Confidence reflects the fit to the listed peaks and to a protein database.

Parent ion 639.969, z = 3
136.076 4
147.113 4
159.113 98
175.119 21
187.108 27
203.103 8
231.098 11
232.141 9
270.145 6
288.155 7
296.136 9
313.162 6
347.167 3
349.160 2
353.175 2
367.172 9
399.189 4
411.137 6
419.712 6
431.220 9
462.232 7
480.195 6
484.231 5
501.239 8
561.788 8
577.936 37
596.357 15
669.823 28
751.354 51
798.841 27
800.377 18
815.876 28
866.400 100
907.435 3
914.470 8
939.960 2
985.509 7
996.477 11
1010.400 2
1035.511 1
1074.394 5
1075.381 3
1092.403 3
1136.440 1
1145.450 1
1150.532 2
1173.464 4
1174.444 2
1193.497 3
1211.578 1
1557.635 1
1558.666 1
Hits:
- SVTEYKNEEYQRSER - high, 99%
PTMs: none
Chemical formula: C80H124N24O31
Monoisotopic mass: 1916.8864 Da
Bonds covered: 7 of 14
Annotation: y13++ = 866.40 | a2+ = 159.11 | y11++ = 751.35 | y13+++ = 577.94 | y12++ = 815.88 | y10++ = 669.82 | b2+ = 187.11 | y1+ = 175.12 | TE internal = 231.10 | TE-CO internal = 203.10 | QRSE internal = 501.24 | b3+ = 288.16 | b3-H2O+ = 270.15 | y6++ = 419.71 | y7++ = 484.23 | b4-H2O+ = 399.19 | Y immonium = 136.08

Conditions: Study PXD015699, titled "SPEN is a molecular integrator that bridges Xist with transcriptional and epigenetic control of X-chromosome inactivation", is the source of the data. The biological material was derived from Mus musculus. The proteins underwent trypsin digestion. Spectra were acquired by HCD fragmentation; the instrument was Q Exactive HF-X.